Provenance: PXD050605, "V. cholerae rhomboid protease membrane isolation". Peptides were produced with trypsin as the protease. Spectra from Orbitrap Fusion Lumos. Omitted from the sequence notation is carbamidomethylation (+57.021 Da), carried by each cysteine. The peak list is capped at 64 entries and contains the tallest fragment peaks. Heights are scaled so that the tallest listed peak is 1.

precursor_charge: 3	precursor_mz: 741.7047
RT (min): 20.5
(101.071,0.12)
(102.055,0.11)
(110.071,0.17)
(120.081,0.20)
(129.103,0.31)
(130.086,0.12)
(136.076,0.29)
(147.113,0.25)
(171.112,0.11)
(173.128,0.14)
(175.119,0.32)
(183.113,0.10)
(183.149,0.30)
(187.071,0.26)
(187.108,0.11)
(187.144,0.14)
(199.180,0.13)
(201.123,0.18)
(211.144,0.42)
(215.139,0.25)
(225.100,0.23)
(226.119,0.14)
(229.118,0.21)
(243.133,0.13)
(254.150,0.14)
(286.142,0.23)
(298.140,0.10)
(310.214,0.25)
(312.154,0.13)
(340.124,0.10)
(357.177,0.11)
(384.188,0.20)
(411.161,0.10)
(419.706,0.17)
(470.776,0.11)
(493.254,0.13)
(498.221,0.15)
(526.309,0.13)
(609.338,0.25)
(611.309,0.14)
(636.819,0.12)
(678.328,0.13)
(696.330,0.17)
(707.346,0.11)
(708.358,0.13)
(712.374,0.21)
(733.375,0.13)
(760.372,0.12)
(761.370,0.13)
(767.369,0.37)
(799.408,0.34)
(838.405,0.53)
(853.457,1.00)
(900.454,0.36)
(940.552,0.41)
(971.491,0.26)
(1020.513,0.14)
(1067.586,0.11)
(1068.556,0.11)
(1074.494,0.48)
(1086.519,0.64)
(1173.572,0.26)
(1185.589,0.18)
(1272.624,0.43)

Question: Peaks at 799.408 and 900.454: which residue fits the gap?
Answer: Here the gap is 101.046, a match for threonine (T) with its residue mass of 101.048.

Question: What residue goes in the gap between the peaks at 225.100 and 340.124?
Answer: The peaks are 115.024 apart, matching aspartate (D) with residue mass 115.027.

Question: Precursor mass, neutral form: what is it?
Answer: Using (m/z − 1.00728) × 3, the mass is 2222.092 Da.

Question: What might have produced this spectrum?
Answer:
1) SHDALTAAALSVDATSGETHLR: confident, 99%

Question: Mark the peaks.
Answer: 102.055 -> immonium E | 110.071 -> immonium H | 175.119 -> y1 | 225.100 -> b2 | 286.142 -> internal VDA | 340.124 -> b3 | 384.188 -> b8++ | 411.161 -> b4 | 419.706 -> b9++ | 526.309 -> y4 | 636.819 -> y12++ | 678.328 -> b7-H2O | 696.330 -> b7 | 712.374 -> y6 | 767.369 -> b8 | 799.408 -> y7 | 838.405 -> b9 | 900.454 -> y8 | 971.491 -> y9 | 1020.513 -> b11-H2O | 1086.519 -> y10 | 1185.589 -> y11 | 1272.624 -> y12

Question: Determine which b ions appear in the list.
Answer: b2, b3, b4, b7, b8 and b9.

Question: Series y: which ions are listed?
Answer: y1, y4, y6, y7, y8, y9, y10, y11 and y12.

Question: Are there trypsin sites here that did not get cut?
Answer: The peptide contains none.

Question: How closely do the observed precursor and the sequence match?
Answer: Against the calculated m/z of 741.7049, the error is -0.2 ppm.